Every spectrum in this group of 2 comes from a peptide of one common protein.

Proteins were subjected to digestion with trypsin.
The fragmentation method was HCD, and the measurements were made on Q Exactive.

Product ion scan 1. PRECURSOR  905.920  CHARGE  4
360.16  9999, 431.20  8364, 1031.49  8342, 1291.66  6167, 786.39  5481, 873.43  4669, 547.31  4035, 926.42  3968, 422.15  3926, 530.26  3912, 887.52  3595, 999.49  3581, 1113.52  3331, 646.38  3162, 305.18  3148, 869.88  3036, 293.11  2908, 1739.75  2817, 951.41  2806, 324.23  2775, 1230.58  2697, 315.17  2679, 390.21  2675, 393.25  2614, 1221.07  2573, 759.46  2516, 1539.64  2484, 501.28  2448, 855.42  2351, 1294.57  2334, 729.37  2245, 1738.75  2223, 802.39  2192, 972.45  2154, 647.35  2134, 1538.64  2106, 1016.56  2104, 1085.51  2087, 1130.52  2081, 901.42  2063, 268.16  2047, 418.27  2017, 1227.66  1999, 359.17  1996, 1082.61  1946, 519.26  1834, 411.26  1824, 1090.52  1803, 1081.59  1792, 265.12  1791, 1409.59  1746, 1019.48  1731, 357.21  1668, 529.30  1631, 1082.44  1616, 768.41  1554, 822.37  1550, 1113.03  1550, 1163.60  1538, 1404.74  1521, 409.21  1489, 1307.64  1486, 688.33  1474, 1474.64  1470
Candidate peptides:
1) DMLAVYEEMVSQYPIISIEDGM(ox)AEQDKEGWK - 0.99
Explained peaks:
390.21 → y3
519.26 → y4
647.35 → y5
1019.48 → y8
1090.52 → y9
1294.57 → y11
1409.59 → y12
1538.64 → y13
1738.75 → y15
869.88 → y15++
926.42 → y16++
1031.49 → y18++
1113.03 → y19++
360.16 → b3
431.20 → b4
530.26 → b5
822.37 → b7
951.41 → b8
1082.44 → b9
1474.64 → y13-CH4SO
999.49 → y18-CH4SO++
901.42 → precursor-H2O++++
315.17 → int VSQ
324.23 → int PII
411.26 → int PIIS
422.15 → int YEE
1113.52 → y19++ isotope
1539.64 → y13 isotope
1739.75 → y15 isotope

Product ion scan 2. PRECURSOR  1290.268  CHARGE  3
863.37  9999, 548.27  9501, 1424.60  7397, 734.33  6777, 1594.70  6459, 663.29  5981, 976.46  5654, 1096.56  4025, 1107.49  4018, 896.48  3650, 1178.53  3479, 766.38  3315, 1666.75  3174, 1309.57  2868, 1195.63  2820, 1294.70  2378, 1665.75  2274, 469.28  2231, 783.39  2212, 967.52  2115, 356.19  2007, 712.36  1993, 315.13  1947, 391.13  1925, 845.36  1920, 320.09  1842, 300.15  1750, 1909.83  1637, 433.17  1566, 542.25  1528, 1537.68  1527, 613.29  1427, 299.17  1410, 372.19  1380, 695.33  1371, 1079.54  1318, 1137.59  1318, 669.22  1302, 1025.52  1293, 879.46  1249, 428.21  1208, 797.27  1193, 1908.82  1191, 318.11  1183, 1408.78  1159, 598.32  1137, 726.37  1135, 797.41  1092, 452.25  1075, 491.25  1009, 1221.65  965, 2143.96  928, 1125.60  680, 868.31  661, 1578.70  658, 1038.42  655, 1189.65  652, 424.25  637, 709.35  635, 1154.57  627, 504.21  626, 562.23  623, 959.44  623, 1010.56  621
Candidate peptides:
1) AVANINEALAEVVIGM(ox)DAYDQAGIDMAMIEADGTENK - 0.99
Explained peaks:
491.25 → y4
548.27 → y5
663.29 → y6
734.33 → y7
863.37 → y8
976.46 → y9
1107.49 → y10
1178.53 → y11
1309.57 → y12
1424.60 → y13
1537.68 → y14
1594.70 → y15
1665.75 → y16
1908.82 → y18
356.19 → b4
469.28 → b5
712.36 → b7
783.39 → b8
896.48 → b9
967.52 → b10
1096.56 → b11
1195.63 → b12
1294.70 → b13
372.19 → y3-H2O
845.36 → y8-H2O
452.25 → b5-NH3
695.33 → b7-NH3
766.38 → b8-NH3
879.46 → b9-NH3
1079.54 → b11-NH3
299.17 → int ANI
300.15 → int AEV
315.13 → int NEA
318.11 → int DMA
320.09 → int GM(ox)D
391.13 → int GM(ox)DA
428.21 → int INEA
433.17 → int IGM(ox)D
1666.75 → y16 isotope
1909.83 → y18 isotope

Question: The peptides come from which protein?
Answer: Enolase (eno, B5Y9E0, Coprothermobacter proteolyticus).

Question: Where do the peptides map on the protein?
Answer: AVANINEALAEVVIGMDAYDQAGIDMAMIEADGTENK (71-107), DMLAVYEEMVSQYPIISIEDGMAEQDKEGWK (269-299).

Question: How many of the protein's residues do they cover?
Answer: Of the 432 residues in the protein, the peptides cover 68, or 16%.